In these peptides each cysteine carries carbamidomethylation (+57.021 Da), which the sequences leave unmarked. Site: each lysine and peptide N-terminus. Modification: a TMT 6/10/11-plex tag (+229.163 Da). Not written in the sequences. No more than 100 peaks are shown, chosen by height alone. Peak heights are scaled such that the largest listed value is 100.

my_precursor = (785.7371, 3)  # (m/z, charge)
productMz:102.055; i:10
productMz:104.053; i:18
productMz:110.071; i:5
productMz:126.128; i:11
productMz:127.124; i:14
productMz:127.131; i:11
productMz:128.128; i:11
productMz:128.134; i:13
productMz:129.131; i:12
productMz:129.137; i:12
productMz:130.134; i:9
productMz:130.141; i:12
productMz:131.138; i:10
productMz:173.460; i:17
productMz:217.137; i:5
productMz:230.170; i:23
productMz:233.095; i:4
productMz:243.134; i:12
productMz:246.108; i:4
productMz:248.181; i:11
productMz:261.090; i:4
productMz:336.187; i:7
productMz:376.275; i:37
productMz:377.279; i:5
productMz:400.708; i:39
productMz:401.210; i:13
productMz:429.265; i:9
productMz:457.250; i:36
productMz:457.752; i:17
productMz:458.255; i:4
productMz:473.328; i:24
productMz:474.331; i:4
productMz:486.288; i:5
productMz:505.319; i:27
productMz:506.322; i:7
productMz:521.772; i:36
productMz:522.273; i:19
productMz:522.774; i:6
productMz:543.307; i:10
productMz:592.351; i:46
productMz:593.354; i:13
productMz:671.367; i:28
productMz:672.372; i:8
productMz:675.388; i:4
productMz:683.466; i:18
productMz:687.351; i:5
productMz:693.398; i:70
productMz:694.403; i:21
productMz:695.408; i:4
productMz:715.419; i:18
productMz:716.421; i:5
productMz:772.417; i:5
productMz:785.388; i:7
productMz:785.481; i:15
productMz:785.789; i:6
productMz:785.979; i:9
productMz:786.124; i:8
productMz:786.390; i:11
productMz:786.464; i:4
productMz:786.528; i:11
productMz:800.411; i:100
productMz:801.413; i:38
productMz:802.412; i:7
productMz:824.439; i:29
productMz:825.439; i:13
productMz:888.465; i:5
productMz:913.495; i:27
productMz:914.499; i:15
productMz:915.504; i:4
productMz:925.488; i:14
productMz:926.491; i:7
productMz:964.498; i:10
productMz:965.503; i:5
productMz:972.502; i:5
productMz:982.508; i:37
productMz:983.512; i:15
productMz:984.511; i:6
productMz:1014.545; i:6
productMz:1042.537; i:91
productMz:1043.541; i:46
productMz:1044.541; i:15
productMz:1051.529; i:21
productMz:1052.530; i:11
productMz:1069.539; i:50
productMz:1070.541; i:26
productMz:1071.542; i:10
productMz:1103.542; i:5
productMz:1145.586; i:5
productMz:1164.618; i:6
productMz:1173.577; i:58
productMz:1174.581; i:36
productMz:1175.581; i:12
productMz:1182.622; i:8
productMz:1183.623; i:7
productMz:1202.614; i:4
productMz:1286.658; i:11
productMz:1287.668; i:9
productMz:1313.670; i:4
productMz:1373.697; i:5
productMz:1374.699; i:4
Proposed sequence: AQGGQELEMISGTMTSEK (99%)
Elemental formula: C92[13C]8H169N23[15N]2O35S2
Precursor error: +1.3 ppm
Intensity explained: 77%
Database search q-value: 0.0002
From protein: Golgi-associated RAB2 interactor protein 3 (GARIN3, Q8TC56)
Taxon: Homo sapiens
Measured neutral mass: 2354.189 Da
Order not fixed by the main ion series: A1-Q2
Assigned peaks: [(800.411, "b6"), (1042.537, "b8"), (693.398, "y4"), (1173.577, "b9"), (1069.539, "y8"), (592.351, "y3"), (1043.541, "b8 isotope"), (801.413, "b6 isotope"), (376.275, "y1"), (982.508, "y7"), (1174.581, "b9 isotope"), (824.439, "y5"), (671.367, "b5"), (913.495, "b7"), (505.319, "y2"), (1070.541, "y8 isotope"), (230.170, "intact tag"), (1051.529, "y8-H2O"), (694.403, "y4 isotope"), (104.053, "imm M"), (1044.541, "b8 2nd isotope"), (914.499, "b7 isotope"), (983.512, "y7 isotope"), (925.488, "y6"), (127.124, "reporter ion"), (128.134, "reporter ion"), (825.439, "y5 isotope"), (593.354, "y3 isotope"), (129.137, "reporter ion"), (1175.581, "b9 2nd isotope"), (130.141, "reporter ion"), (129.131, "reporter ion"), (243.134, "internal EL"), (128.128, "reporter ion"), (1052.530, "y8-H2O isotope"), (127.131, "reporter ion"), (1286.658, "b10"), (126.128, "reporter ion"), (543.307, "b4"), (131.138, "reporter ion"), (964.498, "y7-H2O"), (102.055, "imm E"), (1071.542, "y8 2nd isotope"), (130.134, "reporter ion"), (1287.668, "b10 isotope"), (429.265, "b2"), (1182.622, "y9"), (672.372, "b5 isotope"), (506.322, "y2 isotope"), (802.412, "b6 2nd isotope"), (926.491, "y6 isotope"), (1183.623, "y9 isotope"), (984.511, "y7 2nd isotope"), (1164.618, "y9-H2O"), (1014.545, "a8"), (1373.697, "b11"), (965.503, "y7-H2O isotope"), (377.279, "y1 isotope"), (486.288, "b3"), (772.417, "a6"), (1145.586, "a9"), (915.504, "b7 2nd isotope"), (1313.670, "y10"), (675.388, "y4-H2O"), (233.095, "internal TM"), (1374.699, "b11 isotope"), (261.090, "internal EM"), (246.108, "internal SGT"), (695.408, "y4 2nd isotope")]

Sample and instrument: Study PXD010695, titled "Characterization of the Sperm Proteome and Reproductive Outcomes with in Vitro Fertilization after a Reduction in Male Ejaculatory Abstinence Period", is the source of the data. Taxonomy: Homo sapiens. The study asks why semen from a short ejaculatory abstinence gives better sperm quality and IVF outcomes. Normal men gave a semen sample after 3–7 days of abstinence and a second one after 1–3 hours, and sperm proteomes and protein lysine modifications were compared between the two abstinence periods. The sample: material: sperm from semen; clinical group: normal. The protease used was trypsin. Instrument = Orbitrap Fusion; fragmentation = HCD.